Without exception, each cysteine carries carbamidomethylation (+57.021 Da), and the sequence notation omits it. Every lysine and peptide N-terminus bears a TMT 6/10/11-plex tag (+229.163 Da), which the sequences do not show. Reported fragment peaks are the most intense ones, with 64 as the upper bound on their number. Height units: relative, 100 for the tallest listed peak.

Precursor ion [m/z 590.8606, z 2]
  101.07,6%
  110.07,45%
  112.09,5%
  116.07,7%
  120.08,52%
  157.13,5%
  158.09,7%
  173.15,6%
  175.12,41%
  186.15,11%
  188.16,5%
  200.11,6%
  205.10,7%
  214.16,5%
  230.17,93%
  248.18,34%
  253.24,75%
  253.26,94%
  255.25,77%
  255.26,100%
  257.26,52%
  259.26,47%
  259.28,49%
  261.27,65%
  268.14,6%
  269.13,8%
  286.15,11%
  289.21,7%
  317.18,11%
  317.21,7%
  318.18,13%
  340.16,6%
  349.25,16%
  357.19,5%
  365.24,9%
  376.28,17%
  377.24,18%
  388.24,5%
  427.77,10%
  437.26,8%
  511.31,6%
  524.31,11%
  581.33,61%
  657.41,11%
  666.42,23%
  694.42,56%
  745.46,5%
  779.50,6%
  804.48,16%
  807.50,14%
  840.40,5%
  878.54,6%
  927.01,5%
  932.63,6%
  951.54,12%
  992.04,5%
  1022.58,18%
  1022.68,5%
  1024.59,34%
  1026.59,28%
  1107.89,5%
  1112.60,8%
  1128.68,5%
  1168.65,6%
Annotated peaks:
m/z 175.12: y1 +R
m/z 657.41: y6
m/z 804.48: y7 +F
m/z 377.24: b1 +F
m/z 524.31: b2 +F
m/z 581.33: b3 +G
m/z 694.42: b4 +L
m/z 807.50: b5 +L
m/z 878.54: b6 +A
m/z 158.09: y1-NH3
m/z 286.15: y2-NH3
m/z 357.19: y3-NH3
m/z 349.25: a1
m/z 666.42: a4
m/z 779.50: a5
m/z 318.18: FGL internal
m/z 101.07: Imm-Q
m/z 112.09: Imm-R-NH3
m/z 120.08: Imm-F
m/z 230.17: cleaved tag
Proposed peptides:
#1 FFGLLAQR [0.99]
Precursor error: +8.4 ppm
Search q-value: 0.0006
Source protein: Pre-mRNA-splicing factor CWC22 (MGAL_10B027643, A0A8B6H3T7)
Organism: Mytilus galloprovincialis
Precursor neutral mass: 1179.707 Da
Residues whose order the peaks leave open: none

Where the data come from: The biological material was derived from Mytilus galloprovincialis. Recorded for this sample: material: oocytes; multiplexed conditions: seawater control, DMSO 1.5 M, ethylene glycol 1.5 M, each cryoprotectant with flash freezing or monitored slow freezing; fraction: 8. Proteins were digested with trypsin. Mass spectrometer: LTQ Orbitrap Elite.